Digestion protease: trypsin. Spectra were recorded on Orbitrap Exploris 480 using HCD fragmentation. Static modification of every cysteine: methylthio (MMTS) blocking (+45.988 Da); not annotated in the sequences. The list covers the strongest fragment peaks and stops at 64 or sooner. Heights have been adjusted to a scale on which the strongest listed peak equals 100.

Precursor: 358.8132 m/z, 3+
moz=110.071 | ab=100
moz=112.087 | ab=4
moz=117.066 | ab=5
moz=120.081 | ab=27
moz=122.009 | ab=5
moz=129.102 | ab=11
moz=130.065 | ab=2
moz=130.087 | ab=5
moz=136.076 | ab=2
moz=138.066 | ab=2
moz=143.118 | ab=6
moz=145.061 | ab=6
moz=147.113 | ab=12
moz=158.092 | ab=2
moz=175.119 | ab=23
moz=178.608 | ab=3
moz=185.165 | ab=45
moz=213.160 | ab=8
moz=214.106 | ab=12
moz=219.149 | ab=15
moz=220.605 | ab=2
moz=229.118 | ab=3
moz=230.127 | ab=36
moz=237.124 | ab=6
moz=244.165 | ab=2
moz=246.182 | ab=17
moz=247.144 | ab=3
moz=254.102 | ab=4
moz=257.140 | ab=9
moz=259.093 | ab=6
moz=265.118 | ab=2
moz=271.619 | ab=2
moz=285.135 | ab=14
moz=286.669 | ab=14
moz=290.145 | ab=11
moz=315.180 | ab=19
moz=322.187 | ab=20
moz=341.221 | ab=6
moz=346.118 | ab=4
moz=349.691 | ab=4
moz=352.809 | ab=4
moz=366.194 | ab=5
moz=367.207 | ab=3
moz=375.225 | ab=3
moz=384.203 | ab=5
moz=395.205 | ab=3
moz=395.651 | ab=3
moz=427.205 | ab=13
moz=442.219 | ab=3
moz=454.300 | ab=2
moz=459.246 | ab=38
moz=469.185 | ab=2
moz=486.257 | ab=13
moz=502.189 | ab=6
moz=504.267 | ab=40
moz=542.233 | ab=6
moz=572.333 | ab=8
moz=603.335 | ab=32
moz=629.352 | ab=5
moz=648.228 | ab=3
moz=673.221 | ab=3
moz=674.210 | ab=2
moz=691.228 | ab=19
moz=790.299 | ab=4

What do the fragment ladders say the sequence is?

For the precursor at m/z 358.8132 in charge state 3+, the neutral mass is 1073.418 Da.

y ions: C-terminus first, starting mass water plus a proton (19.018):
y1 175.119: +156.101 = R
y2 290.145: +115.026 = D
y3 427.205: +137.060 = H
y4 542.233: +115.028 = D
y5 691.228: +148.995 = C(+45.99)
y6 790.299: +99.071 = V
Remainder from the last y ion to MH+: 284.13 = tentatively F + H, order unknown

For the b series, read from the N-terminus and start from a proton (1.007):
b2 285.135: +284.128 = tentatively F + H, order unknown
b3 384.203: +99.068 = V
b5 648.228: +264.025 = tentatively C(+45.99) + D, order unknown
Gap between the last b ion and the whole peptide (MH+, less water): 408.19 = an open gap

The steps fix [gap 284.128]VCDHDR, where a mass stands for residues that they leave open.

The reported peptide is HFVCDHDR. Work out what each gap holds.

HF weighs 284.127, for the gap of 284.128.
Peptide mass: 1073.417 Da (calculated).

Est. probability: 99%
Marked peaks: 110.071 -> immonium H; 112.087 -> immonium R-NH3; 120.081 -> immonium F; 158.092 -> y1-NH3; 175.119 -> y1; 214.106 -> y3^2; 257.140 -> a2; 271.619 -> y4^2; 285.135 -> b2; 290.145 -> y2; 346.118 -> y5^2; 352.809 -> precursor-H2O^3; 366.194 -> b3-H2O; 384.203 -> b3; 395.651 -> y6^2; 427.205 -> y3; 469.185 -> y7^2; 542.233 -> y4; 648.228 -> b5; 673.221 -> y5-H2O; 691.228 -> y5; 790.299 -> y6